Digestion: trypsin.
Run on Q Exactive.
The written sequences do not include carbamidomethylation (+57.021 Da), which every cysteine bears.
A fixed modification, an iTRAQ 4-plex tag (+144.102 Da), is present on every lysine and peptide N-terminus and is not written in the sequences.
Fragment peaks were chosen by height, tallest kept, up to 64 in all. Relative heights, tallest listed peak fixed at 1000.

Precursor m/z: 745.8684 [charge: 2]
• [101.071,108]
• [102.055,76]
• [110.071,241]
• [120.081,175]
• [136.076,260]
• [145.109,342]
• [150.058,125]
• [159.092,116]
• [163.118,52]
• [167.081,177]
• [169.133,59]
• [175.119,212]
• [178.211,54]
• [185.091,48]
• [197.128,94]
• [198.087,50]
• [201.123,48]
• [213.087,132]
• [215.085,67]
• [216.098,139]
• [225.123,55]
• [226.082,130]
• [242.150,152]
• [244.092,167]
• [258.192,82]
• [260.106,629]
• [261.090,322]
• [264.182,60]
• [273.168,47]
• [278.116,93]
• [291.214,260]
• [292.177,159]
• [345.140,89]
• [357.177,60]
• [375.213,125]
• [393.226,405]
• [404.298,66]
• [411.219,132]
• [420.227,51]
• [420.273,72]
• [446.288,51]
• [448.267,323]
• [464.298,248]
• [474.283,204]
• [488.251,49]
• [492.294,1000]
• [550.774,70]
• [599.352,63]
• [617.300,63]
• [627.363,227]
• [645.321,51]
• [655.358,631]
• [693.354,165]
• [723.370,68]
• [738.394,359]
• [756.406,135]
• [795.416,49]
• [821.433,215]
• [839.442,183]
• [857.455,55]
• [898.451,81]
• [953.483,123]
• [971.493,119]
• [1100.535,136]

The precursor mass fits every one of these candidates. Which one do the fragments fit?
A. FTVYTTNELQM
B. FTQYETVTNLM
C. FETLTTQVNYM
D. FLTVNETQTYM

A fits best. Series b and y, matched ions: 10 for A, 3 for B, 2 for C and 2 for D.

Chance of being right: 99%
Matched peaks: y(1) (150.058), y(2) (278.116), b(1) (292.177), b(2) (393.226), b(3) (492.294), b(4) (655.358), b(5) (756.406), b(6) (857.455), b(7) (971.493), b(8) (1100.535), y(2)-H2O (260.106), y(2)-NH3 (261.090), b(2)-H2O (375.213), b(3)-H2O (474.283), b(5)-H2O (738.394), b(6)-H2O (839.442), b(7)-H2O (953.483), a(1) (264.182), a(3) (464.298), a(4) (627.363), internal-TN-H2O (198.087), internal-TV (201.123), internal-TN (216.098), internal-NE-H2O (226.082), internal-LQ (242.150), internal-NE (244.092), internal-TNE (345.140), internal-NEL (357.177), Imm-Q (101.071), Imm-E (102.055), Imm-F (120.081), Imm-Y (136.076), cleaved tag (145.109)